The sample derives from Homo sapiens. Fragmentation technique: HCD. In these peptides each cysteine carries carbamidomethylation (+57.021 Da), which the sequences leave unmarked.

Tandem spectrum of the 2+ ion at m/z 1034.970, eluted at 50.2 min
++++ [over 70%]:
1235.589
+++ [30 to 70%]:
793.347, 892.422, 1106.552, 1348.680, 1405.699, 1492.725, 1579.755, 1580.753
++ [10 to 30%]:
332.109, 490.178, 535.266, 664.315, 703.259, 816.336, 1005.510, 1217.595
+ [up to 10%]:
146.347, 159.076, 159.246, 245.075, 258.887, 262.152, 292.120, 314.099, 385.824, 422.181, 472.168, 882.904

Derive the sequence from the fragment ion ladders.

The neutral mass is 2067.925 Da for the 2+ precursor at m/z 1034.970.

y ladder, starting at 19.018 for water plus a proton, read from the C-terminus:
y2 262.152: +243.134 = a gap that could be D + K, or R + S
y3 422.181: +160.029 = C(+57.02)
y4 535.266: +113.085 = L/I
y5 664.315: +129.049 = E
y6 793.347: +129.032 = E
y7 892.422: +99.075 = V
y8 1005.510: +113.088 = L/I
y9 1106.552: +101.042 = T
y10 1235.589: +129.037 = E
y11 1348.680: +113.091 = L/I
y12 1405.699: +57.019 = G
y13 1492.725: +87.026 = S
y14 1579.755: +87.030 = S
From the final y ion to the whole peptide (MH+): 489.18 = unidentified residues

The b series is read from the N-terminus and starts from a proton (1.007):
b2 159.076: +158.069 = a gap that could be A + S, or G + T
b? 490.178: +331.102 = unidentified residues

These steps get as far as [158.069 Da][331.102 Da]SSGLETLVEELC[243.134 Da], leaving the gaps open. Each L may be isoleucine.

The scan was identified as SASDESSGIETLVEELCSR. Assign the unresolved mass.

- SA: calculated 158.069, observed 158.069
- SDE: calculated 331.102, observed 331.102
- SR: calculated 243.133, observed 243.134
Peptide mass: 2067.927 Da (calculated).

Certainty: 99%
Peak annotations:
159.076  b2+
245.075  int. DE
262.152  y2+
314.099  int. SDE-H2O
332.109  int. SDE
422.181  y3+
472.168  b5-H2O+
490.178  b5+
535.266  y4+
664.315  y5+
703.259  b8-H2O+
793.347  y6+
816.336  b9-H2O+
892.422  y7+
1005.510  y8+
1106.552  y9+
1217.595  y10-H2O+
1235.589  y10+
1348.680  y11+
1405.699  y12+
1492.725  y13+
1579.755  y14+
1580.753  y14+ iso1